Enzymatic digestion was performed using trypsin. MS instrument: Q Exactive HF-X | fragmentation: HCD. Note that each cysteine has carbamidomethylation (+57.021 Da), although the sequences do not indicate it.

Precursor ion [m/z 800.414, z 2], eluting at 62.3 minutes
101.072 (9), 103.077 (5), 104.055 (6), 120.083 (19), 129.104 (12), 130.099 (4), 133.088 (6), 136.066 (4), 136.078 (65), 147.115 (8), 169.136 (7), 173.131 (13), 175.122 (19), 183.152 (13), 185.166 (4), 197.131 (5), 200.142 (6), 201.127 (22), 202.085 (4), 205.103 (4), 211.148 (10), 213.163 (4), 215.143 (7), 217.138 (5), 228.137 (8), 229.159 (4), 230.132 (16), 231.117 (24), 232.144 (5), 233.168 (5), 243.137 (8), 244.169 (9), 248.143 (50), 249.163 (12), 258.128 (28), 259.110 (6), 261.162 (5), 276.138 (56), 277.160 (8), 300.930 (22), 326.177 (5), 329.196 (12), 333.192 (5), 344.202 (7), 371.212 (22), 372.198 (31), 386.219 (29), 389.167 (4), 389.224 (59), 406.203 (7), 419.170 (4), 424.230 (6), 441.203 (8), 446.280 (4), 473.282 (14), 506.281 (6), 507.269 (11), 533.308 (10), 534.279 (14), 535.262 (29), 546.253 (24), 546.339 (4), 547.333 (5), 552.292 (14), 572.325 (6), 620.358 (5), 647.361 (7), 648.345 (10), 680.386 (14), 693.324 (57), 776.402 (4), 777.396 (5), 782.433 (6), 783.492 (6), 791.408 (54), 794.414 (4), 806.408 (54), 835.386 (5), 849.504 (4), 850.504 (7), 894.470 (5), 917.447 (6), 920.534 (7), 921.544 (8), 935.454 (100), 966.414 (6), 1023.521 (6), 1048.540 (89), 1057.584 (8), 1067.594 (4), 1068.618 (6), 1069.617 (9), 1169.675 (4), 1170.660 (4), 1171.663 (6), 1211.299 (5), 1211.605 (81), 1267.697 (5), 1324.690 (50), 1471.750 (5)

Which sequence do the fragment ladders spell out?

Neutral precursor mass: 1598.813 Da, from m/z 800.414 at charge 2+.

y ladder from the C-terminus, baseline water + proton = 19.018:
y1 175.122: +156.104 = R
y2 232.144: +57.022 = G
y3 329.196: +97.052 = P
y4 386.219: +57.023 = G
y5 546.253: +160.034 = C(+57.02)
y6 693.324: +147.071 = F
y7 806.408: +113.084 = L/I
y8 935.454: +129.046 = E
y9 1048.540: +113.086 = L/I
y10 1211.605: +163.065 = Y
y11 1324.690: +113.085 = L/I
y12 1471.750: +147.060 = F
Beyond the last y ion, up to the whole peptide (MH+): 128.07 = Q

b ladder (N-terminus first), start = proton (1.007):
b2 276.138: +275.131 = tentatively F + Q, or K + M(+15.99), order unknown
b3 389.224: +113.086 = L/I
b4 552.292: +163.068 = Y
b6 794.414: +242.122 = tentatively E + L/I, or K + N, order unknown

It matches QFLYIEIFCGPGR, which is 1598.792 Da by calculation. The masses do not tell L from I, so that choice is not read from the ladders.

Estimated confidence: 99%
Ions assigned:
  175.122 y1
  232.144 y2
  329.196 y3
  386.219 y4
  546.253 y5
  693.324 y6
  806.408 y7
  935.454 y8
  1048.540 y9
  1211.605 y10
  1324.690 y11
  1471.750 y12
  276.138 b2
  389.224 b3
  552.292 b4
  794.414 b6
  917.447 y8-H2O
  258.128 b2-H2O
  259.110 b2-NH3
  371.212 b3-H2O
  372.198 b3-NH3
  534.279 b4-H2O
  535.262 b4-NH3
  647.361 b5-H2O
  648.345 b5-NH3
  776.402 b6-H2O
  777.396 b6-NH3
  101.072 a1
  248.143 a2
  791.408 prec-H2O++
  215.143 int(IE-CO)
  233.168 int(FL-CO)
  243.137 int(IE)
  249.163 int(LY-CO)
  261.162 int(FL)
  277.160 int(LY)
  406.203 int(YIE)
  424.230 int(FLY)
  120.083 imm. F
  136.078 imm. Y